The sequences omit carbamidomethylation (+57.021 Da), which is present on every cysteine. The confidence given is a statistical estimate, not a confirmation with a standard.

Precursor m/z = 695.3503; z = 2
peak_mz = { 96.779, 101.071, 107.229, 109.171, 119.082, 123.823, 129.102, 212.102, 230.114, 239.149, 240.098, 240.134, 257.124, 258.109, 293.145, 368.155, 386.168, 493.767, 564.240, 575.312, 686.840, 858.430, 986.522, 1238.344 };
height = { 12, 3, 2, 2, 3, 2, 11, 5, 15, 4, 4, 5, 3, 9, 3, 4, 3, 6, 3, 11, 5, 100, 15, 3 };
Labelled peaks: 575.312 is y(5), 858.430 is y(8), 986.522 is y(9), 493.767 is y(9)++, 258.109 is b(3)-H2O, 386.168 is b(4)-H2O, 686.840 is precursor-NH3++, 212.102 is TQ-H2O internal, 230.114 is TQ internal, 101.071 is imm. Q
Top hit: SSTQKPADVTAER [90%]
PTMs: none | Formula: C56H96N18O23 | Monoisotopic mass: 1388.6896 Da | Intensity explained: 73% | Bond coverage: 3 of 12 | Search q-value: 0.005 | Organism: Escherichia coli | Measured neutral mass: 1388.686 Da | Order taken from the database: S1-Q4, P6-D8, V9-R13

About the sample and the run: The study's record names Escherichia coli and Bacillus subtilis subsp. subtilis 6051-HGW. Experimental condition: strain: K12; material: cells; medium: M9 minimal medium with glucose; treatment: glucose-2-13C labeling; dose: 0% 13C2 glucose (natural abundance). The proteins underwent trypsin digestion. Note that the data were acquired on Q Exactive Plus with HCD fragmentation.